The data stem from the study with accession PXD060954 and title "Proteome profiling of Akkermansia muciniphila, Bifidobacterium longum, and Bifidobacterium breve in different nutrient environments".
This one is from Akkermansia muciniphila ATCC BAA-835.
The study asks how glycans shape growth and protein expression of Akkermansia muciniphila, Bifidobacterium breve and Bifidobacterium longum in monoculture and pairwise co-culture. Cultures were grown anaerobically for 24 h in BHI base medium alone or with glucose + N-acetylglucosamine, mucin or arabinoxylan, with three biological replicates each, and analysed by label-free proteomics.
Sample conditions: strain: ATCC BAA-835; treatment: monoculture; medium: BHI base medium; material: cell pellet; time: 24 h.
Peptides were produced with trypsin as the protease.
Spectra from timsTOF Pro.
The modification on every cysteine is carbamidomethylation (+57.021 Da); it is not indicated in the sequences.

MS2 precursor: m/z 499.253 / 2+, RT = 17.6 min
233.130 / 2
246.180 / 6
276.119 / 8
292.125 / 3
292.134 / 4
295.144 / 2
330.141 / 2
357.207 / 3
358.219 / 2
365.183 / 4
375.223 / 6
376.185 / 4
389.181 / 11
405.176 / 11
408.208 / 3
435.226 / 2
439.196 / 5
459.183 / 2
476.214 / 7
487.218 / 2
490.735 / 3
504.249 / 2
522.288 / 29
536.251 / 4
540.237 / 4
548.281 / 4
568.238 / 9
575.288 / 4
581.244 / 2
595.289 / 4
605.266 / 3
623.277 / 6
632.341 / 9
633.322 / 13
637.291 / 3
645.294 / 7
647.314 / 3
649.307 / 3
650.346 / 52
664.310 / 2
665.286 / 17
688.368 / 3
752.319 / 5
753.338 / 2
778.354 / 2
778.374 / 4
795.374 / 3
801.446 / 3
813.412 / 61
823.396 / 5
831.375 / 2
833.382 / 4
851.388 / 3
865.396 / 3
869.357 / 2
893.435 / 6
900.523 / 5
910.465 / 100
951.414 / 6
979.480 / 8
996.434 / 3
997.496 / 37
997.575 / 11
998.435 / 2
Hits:
* SPYQFEVK [firm]
Modified residues: none
Formula: C47H68N10O14
Calculated monoisotopic mass: 996.4916 Da
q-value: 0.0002
Specificity: one end was not made by the enzyme
Matched peaks: 910.47 -> y7, 813.41 -> y6, 650.35 -> y5, 997.50 -> parent, 522.29 -> y4, 665.29 -> PYQFE internal, 633.32 -> y5-NH3, 389.18 -> PYQ internal, 405.18 -> QFE internal, 632.34 -> y5-H2O, 568.24 -> YQFE internal, 476.21 -> b4, 375.22 -> y3, 246.18 -> y2, 893.44 -> y7-NH3, 623.28 -> b5, 439.20 -> YQF internal, 752.32 -> b6, 823.40 -> a7, 536.25 -> PYQF internal, 376.19 -> FEV internal, 833.38 -> b7-H2O, 595.29 -> a5, 490.74 -> parent-NH3 2+, 851.39 -> b7, 292.13 -> YQ internal, 357.21 -> y3-H2O, 605.27 -> b5-H2O, 330.14 -> b3-H2O, 459.18 -> b4-NH3